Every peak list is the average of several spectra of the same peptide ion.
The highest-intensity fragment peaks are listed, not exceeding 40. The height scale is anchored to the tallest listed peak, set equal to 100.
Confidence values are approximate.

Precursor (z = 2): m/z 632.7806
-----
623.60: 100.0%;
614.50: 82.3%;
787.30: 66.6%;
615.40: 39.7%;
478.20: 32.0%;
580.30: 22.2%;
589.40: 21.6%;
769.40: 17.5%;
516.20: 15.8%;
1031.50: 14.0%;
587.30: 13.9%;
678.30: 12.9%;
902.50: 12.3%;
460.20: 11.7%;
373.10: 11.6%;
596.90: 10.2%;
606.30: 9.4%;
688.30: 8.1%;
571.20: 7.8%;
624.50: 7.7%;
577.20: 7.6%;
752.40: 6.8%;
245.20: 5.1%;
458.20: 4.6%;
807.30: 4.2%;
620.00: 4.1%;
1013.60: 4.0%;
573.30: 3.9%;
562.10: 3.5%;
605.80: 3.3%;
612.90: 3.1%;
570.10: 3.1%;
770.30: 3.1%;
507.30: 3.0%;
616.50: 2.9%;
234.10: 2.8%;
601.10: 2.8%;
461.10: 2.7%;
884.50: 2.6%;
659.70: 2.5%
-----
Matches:
1. QLSEETVDEQS | 0.99
Molecular formula: C50H81N13O25
Calculated monoisotopic mass: 1263.5467 Da
Intensity explained: 52%
Organism: Schizosaccharomyces pombe
Annotated peaks:
234.10: y(2)
458.20: b(4)
460.20: y(4)-H2O
478.20: y(4)
577.20: y(5)
587.30: b(5)
623.60: p-H2O^2+
678.30: y(6)
688.30: b(6)
769.40: b(7)-H2O
787.30: b(7)
807.30: y(7)
884.50: b(8)-H2O
902.50: b(8)
1031.50: b(9)

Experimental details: Biological source: Schizosaccharomyces pombe. The fragmentation method was CID. Low-resolution MS/MS; allow 0.5 m/z on fragment masses.